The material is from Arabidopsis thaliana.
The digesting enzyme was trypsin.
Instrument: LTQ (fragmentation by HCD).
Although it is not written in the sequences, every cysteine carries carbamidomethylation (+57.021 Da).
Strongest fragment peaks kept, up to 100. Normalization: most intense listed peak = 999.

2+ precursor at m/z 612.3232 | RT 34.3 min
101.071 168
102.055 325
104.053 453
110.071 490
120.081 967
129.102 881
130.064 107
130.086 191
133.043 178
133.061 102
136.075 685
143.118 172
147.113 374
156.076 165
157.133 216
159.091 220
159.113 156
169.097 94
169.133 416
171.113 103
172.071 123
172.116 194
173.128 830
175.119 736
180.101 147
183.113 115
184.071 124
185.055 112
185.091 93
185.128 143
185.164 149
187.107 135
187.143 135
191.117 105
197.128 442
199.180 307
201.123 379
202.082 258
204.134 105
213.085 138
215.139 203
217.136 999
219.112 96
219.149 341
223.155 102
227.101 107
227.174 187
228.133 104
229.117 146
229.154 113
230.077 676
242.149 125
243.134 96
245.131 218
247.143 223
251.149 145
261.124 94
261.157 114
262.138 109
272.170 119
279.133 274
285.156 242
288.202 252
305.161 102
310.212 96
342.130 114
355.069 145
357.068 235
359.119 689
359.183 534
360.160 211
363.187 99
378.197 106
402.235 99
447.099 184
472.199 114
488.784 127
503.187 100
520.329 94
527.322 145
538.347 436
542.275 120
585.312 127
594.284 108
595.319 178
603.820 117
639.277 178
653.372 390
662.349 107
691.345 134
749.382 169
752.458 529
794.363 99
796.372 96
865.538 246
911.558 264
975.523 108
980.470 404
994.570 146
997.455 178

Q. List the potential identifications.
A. NDEIVDHLLR [99%]

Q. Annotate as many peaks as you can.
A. {"102.055": "imm E", "110.071": "imm H", "175.119": "y1", "202.082": "a2", "230.077": "b2", "288.202": "y2", "359.119": "b3", "472.199": "b4", "488.784": "y8-H2O++", "538.347": "y4", "653.372": "y5", "994.570": "y8"}
Likely co-fragmented peptide: MIDILCTSSGK/2 at m/z 612.80, with y1 147.113, y2 204.134, b2 245.131, b3 360.160, y4 378.197, y6 639.277, y9 980.470